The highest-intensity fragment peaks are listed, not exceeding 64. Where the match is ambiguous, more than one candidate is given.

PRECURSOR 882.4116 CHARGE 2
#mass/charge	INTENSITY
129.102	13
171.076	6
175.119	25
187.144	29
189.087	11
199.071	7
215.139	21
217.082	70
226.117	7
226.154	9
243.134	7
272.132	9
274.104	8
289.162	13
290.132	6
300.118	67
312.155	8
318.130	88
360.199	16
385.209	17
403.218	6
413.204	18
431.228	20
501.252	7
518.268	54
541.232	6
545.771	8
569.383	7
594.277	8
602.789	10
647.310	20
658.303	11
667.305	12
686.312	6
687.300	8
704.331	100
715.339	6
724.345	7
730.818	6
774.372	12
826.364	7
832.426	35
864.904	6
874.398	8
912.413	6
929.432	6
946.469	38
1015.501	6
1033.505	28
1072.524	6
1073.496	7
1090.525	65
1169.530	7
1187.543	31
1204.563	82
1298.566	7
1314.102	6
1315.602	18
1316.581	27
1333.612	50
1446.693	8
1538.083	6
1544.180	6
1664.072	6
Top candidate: TDTLENGSNKGESAANR - 0.99
Elemental formula: C68H114N24O31; Calculated mass: 1762.8082 Da; Error: +0.3 ppm; Explained intensity: 75%; Bond coverage: 13 of 16; Observed mass: 1762.809 Da; Residues whose order the peaks leave open: T1-D2, L4-E5, S13-A14
Peaks accounted for: 175.119 = y1+, 187.144 = int. TL-CO, 189.087 = a2+, 199.071 = b2-H2O+, 215.139 = int. TL, 217.082 = b2+, 243.134 = int. LE, 272.132 = y2-NH3+, 274.104 = int. GES, 289.162 = y2+, 290.132 = a3+, 300.118 = b3-H2O+, 318.130 = b3+, 360.199 = y3+, 413.204 = b4-H2O+, 518.268 = y5+, 545.771 = y11++, 594.277 = y12-NH3++, 602.789 = y12++, 647.310 = y6+, 687.300 = y7-NH3+, 704.331 = y7+, 715.339 = y14-NH3++, 774.372 = y15++, 832.426 = y8+, 946.469 = y9+, 1015.501 = y10-H2O+, 1033.505 = y10+, 1072.524 = y11-H2O+, 1073.496 = y11-NH3+, 1090.525 = y11+, 1187.543 = y12-NH3+, 1204.563 = y12+, 1446.693 = y14+

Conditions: Experimental condition: run type: standard. Ion dissociation was performed by HCD. No biological sample was used; the peptides were synthesised.